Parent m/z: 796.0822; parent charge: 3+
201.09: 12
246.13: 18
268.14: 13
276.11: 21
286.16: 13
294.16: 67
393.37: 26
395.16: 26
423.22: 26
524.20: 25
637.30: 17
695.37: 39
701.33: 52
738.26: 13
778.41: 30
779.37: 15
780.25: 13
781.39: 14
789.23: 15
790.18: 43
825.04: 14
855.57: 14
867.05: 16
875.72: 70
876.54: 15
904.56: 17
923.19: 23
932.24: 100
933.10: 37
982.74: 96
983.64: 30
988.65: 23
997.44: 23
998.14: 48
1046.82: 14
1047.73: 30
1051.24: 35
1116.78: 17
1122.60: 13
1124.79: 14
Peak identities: y2+ 294.16 | y3+ 393.37 | y7+ 781.39 | y10+ 1122.60 | y15++ 825.04 | y18++ 982.74 | y19++ 1051.24 | y19+++ 701.33 | y20++ 1116.78 | b3+ 286.16 | b4+ 423.22 | b7+ 738.26 | b19++ 997.44 | b20++ 1046.82 | y2-H2O+ 276.11 | b3-H2O+ 268.14 | b19-H2O++ 988.65 | a4+ 395.16 | y4+ or b5+ 524.20 | y5+ or b6+ 637.30 | y16++ or b17++ 875.72 | b18-H2O++ or y17-H2O++ 923.19 | y17++ or b18++ 932.24 | precursor-H2O+++ 790.18
What it could be:
1) GPMHTLTLSGLRPEDSGLMVFK [99%]
Monoisotopic mass: 2385.2185 Da; Precursor error: +2.6 ppm; Intensity explained: 68%; Bond coverage: 8 of 21; Observed mass: 2385.225 Da; Residues the ladder does not order: G1-P2, T5-T7, L8-R12, P13-D15, S16-M19, F21-K22

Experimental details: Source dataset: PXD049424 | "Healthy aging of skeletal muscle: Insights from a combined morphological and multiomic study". Source species: Homo sapiens. Sample details: material: skeletal muscle biopsy; clinical group: healthy (no neuromuscular disorder); extract: whole tissue protein lysate, tryptic digest. The digestion used trypsin. Mass spectrometer: Orbitrap Fusion Lumos. Fragmentation method: HCD. Fragment tolerance: 0.5 m/z.